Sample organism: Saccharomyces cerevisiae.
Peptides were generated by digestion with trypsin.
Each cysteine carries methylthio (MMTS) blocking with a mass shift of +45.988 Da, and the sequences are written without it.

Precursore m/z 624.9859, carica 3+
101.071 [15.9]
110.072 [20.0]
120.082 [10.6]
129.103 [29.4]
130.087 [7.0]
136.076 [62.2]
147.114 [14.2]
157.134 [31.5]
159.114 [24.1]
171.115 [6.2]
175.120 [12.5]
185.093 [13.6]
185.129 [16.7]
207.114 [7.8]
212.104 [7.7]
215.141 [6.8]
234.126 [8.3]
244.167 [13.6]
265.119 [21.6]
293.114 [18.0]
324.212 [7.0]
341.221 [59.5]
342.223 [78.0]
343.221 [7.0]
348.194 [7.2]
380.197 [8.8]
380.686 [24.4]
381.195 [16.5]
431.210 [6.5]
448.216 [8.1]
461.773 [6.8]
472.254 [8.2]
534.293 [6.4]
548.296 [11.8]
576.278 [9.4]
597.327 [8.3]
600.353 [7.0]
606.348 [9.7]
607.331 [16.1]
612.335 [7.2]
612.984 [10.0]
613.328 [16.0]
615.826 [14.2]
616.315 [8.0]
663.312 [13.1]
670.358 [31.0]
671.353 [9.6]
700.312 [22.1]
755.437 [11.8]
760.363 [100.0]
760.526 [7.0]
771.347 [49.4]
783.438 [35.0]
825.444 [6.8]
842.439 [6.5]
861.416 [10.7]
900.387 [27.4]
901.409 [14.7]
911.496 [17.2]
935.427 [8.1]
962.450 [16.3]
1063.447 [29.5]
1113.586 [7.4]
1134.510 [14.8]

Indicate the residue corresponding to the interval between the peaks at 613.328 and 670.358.
Taking the difference yields 57.030, in agreement with glycine (G), residue mass 57.021.

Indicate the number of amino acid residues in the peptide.
The peptide has 17 residues.

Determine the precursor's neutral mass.
Result 1871.936 Da; calc: (m/z − 1.00728) × 3.

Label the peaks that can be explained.
* 175.120 = y1 +R
* 448.216 = y4 +ASD
* 576.278 = y5 +Q
* 663.312 = y6 +S
* 760.363 = y7 +P
* 380.686 = y7++
* 861.416 = y8 +T
* 431.210 = y8++
* 962.450 = y9 +T
* 613.328 = b5
* 670.358 = b6 +G
* 783.438 = b7 +L
* 911.496 = b8 +Q
* 1113.586 = b10 +TT
* 548.296 = b10-H2O++
* 101.071 = imm Q

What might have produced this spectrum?
LRDDLGLQTTPSQASDR
Confidence in the match: secure, 99%